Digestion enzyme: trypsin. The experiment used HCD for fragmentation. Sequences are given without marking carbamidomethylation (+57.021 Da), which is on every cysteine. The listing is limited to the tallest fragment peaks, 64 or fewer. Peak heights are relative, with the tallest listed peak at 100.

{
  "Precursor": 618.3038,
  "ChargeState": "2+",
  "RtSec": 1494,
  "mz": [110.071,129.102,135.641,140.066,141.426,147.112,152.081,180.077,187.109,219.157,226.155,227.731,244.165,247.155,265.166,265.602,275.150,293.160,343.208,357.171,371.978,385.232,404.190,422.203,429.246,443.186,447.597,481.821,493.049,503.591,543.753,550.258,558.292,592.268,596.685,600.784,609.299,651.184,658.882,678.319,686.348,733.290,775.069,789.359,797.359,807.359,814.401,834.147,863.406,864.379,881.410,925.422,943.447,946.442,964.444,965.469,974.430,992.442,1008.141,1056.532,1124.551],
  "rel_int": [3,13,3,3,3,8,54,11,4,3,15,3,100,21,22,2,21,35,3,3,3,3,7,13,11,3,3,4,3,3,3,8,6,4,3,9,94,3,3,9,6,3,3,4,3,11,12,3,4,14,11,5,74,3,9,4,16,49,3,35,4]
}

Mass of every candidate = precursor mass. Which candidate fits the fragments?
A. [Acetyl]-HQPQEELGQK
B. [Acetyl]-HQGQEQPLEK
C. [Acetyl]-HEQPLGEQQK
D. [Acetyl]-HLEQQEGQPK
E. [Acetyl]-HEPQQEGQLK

The answer is D. The b and y ion matches total 3 for A, 3 for B, 3 for C, 17 for D and 3 for E.

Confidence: 0.99
Interpreted peaks: immonium H (110.071) | y1-H2O (129.102) | y1 (147.112) | a1 (152.081) | b1 (180.077) | y2-H2O (226.155) | y2 (244.165) | a2 (265.166) | b2-H2O (275.150) | b2 (293.160) | b6^2+ (404.190) | b3 (422.203) | y4 (429.246) | internal QQEG (443.186) | b4 (550.258) | y5 (558.292) | precursor-H2O^2+ (609.299) | b5 (678.319) | y6 (686.348) | b6-H2O (789.359) | b6 (807.359) | y7 (814.401) | b7 (864.379) | y8 (943.447) | a8 (964.444) | b8-H2O (974.430) | b8 (992.442) | y9 (1056.532)